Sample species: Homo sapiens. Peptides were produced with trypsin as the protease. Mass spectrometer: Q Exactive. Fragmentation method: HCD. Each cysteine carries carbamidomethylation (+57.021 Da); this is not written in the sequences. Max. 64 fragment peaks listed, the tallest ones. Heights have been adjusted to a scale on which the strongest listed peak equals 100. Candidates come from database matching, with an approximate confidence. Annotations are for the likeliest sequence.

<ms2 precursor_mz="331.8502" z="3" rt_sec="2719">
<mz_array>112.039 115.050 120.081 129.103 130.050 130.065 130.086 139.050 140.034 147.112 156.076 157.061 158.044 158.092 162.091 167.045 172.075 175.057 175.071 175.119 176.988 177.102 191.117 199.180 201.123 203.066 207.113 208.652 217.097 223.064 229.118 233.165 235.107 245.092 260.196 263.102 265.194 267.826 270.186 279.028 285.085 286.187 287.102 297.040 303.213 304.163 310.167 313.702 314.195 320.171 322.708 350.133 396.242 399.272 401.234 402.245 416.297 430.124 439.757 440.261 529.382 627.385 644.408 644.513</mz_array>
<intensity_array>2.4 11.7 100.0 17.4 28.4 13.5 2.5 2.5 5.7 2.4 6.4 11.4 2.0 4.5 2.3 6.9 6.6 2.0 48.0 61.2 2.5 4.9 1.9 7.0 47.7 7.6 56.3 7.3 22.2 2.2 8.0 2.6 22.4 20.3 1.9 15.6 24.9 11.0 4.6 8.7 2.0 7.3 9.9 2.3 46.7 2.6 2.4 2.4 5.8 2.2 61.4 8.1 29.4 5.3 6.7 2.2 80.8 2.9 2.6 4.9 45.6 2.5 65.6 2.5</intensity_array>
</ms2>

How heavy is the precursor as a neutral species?
The calculation (m/z − 1.00728) × 3 returns 992.529 Da.

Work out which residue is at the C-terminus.
It is arginine (R).

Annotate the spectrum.
120.081 (imm. F), 158.092 (y1-NH3), 175.071 (a2), 175.119 (y1), 201.123 (internal-DI-CO), 203.066 (b2), 207.113 (internal-SF-CO), 208.652 (y3++), 217.097 (internal-SF-H2O), 229.118 (internal-DI), 235.107 (internal-SF), 263.102 (internal-FD), 265.194 (y4++), 286.187 (y2-NH3), 303.213 (y2), 313.702 (y5-H2O++), 314.195 (y5-NH3++), 322.708 (y5++), 350.133 (b3), 396.242 (y6++), 399.272 (y3-NH3), 416.297 (y3), 439.757 (y7++), 529.382 (y4), 627.385 (y5-NH3), 644.408 (y5)

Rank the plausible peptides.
{"DSFDIIKR": 0.99}

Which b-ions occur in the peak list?
b2 and b3.

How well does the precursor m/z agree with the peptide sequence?
The calculated m/z comes out at 331.8503, for an error of -0.3 ppm.

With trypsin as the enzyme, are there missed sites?
Number missed: 1, directly after K7.

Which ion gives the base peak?
Peak at m/z 120.081, assigned imm. F: the immonium ion of phenylalanine.